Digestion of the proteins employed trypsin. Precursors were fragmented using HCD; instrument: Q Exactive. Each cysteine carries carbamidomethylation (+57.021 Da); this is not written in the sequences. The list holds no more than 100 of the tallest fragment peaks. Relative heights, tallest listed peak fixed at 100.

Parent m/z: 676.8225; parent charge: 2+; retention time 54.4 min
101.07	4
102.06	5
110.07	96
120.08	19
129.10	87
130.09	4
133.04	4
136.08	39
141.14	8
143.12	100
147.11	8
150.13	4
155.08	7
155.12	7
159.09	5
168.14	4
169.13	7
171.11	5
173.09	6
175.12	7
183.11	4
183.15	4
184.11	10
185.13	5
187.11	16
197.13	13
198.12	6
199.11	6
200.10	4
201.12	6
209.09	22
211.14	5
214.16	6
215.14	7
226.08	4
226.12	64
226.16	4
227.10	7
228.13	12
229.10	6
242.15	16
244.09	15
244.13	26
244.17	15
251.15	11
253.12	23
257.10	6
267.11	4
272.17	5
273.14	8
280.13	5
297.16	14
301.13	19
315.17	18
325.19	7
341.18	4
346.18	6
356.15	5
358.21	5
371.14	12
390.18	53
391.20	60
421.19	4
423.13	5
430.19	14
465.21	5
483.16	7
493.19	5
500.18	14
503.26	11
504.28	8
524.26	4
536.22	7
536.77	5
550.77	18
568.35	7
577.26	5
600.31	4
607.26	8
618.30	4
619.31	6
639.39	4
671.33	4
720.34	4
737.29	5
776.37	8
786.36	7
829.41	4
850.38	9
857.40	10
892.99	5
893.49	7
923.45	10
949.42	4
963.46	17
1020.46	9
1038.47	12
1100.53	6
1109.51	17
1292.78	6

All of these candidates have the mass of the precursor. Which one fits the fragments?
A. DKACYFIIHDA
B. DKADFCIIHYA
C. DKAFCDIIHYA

Selected: B, DKADFCIIHYA. Matched b and y fragment ions: 5 for A, 17 for B and 13 for C.

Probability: 0.99
Matched peaks: y2+ = 253.12, y3+ = 390.18, y4+ = 503.26, y6+ = 776.37, y7+ = 923.45, y8+ = 1038.47, y9+ = 1109.51, y10++ = 619.31, b2+ = 244.13, b3+ = 315.17, b4+ = 430.19, b5+ = 577.26, b6+ = 737.29, b7+ = 850.38, b8+ = 963.46, b9+ = 1100.53, b9++ = 550.77, y8-H2O+ = 1020.46, b2-H2O+ = 226.12, b2-NH3+ = 227.10, b3-H2O+ = 297.16, b5-H2O++ = 280.13, int IH = 251.15, int HY-CO = 273.14, int HY = 301.13, int FCI = 421.19, int DFC = 423.13, int CIIH = 524.26, int DFCI = 536.22, Imm-H = 110.07, Imm-F = 120.08, Imm-C(cam) = 133.04, Imm-Y = 136.08